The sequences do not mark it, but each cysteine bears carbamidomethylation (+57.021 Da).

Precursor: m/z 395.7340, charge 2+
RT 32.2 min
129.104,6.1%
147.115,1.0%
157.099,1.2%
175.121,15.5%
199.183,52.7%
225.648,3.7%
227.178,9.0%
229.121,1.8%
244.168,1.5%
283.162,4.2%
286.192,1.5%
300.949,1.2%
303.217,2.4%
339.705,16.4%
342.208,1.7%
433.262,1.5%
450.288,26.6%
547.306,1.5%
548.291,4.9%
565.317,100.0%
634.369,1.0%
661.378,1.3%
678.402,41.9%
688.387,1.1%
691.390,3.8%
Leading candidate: VGAALMTK (probable)
Modifications: none
Elemental formula: C34H63N9O10S
Precursor mass error: +14.6 ppm
Intensity explained: 4%
Cleavages seen: 3 of 7
Species: Brochothrix thermosphacta
Precursor neutral mass: 789.453 Da
Order not fixed by the main ion series: A3-T7
Interpreted peaks:
129.104,6.1% <a2>
147.115,1.0% <y1>
157.099,1.2% <b2>
175.121,15.5% <none>
199.183,52.7% <none>
225.648,3.7% <none>
227.178,9.0% <none>
229.121,1.8% <none>
244.168,1.5% <none>
283.162,4.2% <none>
286.192,1.5% <none>
300.949,1.2% <none>
303.217,2.4% <none>
339.705,16.4% <none>
342.208,1.7% <none>
433.262,1.5% <none>
450.288,26.6% <none>
547.306,1.5% <none>
548.291,4.9% <none>
565.317,100.0% <none>
634.369,1.0% <y6>
661.378,1.3% <none>
678.402,41.9% <none>
688.387,1.1% <none>
691.390,3.8% <y7>

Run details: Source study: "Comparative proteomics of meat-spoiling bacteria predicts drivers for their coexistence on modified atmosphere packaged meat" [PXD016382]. The sample: material: bacterial cells; medium: meat simulation medium; time: exponential growth phase. Protease for the digest: trypsin. Instrument used: Q Exactive HF-X. Fragmentation used: HCD.